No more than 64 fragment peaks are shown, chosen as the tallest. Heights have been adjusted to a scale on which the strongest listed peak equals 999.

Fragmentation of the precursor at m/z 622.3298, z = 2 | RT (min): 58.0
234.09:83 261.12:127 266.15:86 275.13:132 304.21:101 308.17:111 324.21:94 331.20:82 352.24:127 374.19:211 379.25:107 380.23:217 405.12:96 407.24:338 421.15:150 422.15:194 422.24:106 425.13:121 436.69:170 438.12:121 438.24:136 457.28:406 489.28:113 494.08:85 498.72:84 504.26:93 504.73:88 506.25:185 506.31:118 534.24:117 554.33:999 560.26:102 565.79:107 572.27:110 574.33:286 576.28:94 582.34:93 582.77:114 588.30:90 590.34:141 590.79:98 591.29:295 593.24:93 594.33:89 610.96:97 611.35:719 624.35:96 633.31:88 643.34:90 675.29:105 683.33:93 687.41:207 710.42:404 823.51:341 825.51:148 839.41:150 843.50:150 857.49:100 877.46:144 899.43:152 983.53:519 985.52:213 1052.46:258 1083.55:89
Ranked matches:
1. IM[+15.9949]C[+57.0215]LVGPPGVGK 0.99
PTMs: oxidation on M2 and carbamidomethylation on C3; Calculated mass: 1242.6465 Da; Precursor mass error: -1.1 ppm; Share of listed intensity explained: 38%; Bonds covered: 7 of 11; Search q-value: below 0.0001; Neutral mass: 1242.645 Da; Residues whose order the peaks leave open: P8-K12
Fragment assignments:
261.12: b2
421.15: b3
457.28: y5
534.24: b4
554.33: y6
565.79: y11++
594.33: y7-NH3
611.35: y7
633.31: b5
710.42: y8
823.51: y9
877.46: b9-CH4SO
983.53: y10
Likely co-fragmented peptide: HGLVVYDDLSK/2 at m/z 623.33, with b3 308.17, b4 407.24, b5 506.31, y7 839.41

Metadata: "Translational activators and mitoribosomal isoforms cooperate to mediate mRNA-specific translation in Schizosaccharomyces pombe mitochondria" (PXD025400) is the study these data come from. Organism: Schizosaccharomyces pombe 927. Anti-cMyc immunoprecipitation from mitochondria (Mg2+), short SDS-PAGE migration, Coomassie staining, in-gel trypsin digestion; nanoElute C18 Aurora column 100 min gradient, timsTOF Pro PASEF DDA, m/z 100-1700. Experimental condition: material: mitochondria; extract: anti-cMyc immunoprecipitate. The digest was prepared with trypsin. Acquisition instrument: timsTOF Pro.